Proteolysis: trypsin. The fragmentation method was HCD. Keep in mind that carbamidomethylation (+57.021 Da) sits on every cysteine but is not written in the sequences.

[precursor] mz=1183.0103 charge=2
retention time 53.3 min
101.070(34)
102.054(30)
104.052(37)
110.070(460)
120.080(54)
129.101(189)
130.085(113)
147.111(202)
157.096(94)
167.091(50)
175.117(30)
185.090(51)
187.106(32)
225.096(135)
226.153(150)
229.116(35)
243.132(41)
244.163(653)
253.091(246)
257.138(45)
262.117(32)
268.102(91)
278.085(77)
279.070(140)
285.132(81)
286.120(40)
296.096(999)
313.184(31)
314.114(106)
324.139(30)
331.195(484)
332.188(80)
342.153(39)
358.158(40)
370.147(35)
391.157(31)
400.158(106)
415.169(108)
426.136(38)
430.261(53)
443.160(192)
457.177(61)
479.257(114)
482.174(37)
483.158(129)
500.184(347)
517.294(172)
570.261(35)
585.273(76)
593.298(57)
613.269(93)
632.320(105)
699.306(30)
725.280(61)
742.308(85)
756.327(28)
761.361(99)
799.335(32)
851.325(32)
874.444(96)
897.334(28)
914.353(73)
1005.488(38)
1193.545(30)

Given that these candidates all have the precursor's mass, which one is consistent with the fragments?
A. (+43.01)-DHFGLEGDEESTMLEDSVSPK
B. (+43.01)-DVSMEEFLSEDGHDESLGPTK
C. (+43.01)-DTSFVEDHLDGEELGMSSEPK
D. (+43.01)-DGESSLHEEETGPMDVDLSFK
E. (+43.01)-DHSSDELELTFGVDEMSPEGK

Answer A: (+43.01)-DHFGLEGDEESTMLEDSVSPK.

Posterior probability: 0.99
Ions assigned: imm E 102.054; imm M 104.052; imm H 110.070; imm F 120.080; y1-H2O 129.101; y1-NH3 130.085; y1 147.111; int(SP-CO) 157.096; int(SP) 185.090; int(SV) 187.106; y2-H2O 226.153; int(LE) 243.132; y2 244.163; int(HF-CO) 257.138; a2 268.102; b2-H2O 278.085; int(HF) 285.132; b2 296.096; y3-H2O 313.184; y3 331.195; int(HFG) 342.153; int(LED) 358.158; a3 415.169; y4 430.261; b3 443.160; b4-H2O 482.174; b4 500.184; y5 517.294; a5 585.273; b5 613.269; y6 632.320; b6 742.308; y7 761.361; b7 799.335; y8 874.444; b8 914.353; y9 1005.488